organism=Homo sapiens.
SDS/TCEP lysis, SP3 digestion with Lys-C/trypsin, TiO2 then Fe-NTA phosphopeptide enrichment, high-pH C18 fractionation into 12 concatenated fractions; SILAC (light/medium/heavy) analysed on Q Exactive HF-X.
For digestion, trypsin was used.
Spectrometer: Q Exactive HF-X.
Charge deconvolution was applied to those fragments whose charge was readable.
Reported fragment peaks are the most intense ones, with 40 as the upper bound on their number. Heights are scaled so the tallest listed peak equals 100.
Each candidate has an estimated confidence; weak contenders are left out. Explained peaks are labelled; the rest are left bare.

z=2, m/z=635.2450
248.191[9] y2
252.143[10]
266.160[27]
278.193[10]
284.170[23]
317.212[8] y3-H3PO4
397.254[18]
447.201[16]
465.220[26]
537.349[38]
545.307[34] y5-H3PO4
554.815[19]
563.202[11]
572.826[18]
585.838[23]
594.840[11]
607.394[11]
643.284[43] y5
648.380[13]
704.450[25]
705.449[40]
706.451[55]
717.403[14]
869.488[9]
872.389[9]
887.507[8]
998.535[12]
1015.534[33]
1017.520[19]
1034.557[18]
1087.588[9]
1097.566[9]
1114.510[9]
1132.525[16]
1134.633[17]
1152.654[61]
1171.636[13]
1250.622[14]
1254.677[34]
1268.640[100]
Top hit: GSGDYM[+15.9949]PMS[+79.9663]PK[+4.0251]
Match confidence: 85%
Calculated mass: 1268.4756 Da
Mass error: -0.1 ppm
Share of listed intensity explained: 11%
Bond coverage: 2 of 10
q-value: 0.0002
Source protein: Insulin receptor substrate 1 (IRS1, P35568)
Species: Homo sapiens
Observed mass: 1268.475 Da
Stretches of unproven order: G1-M6, P7-S9, P10-K11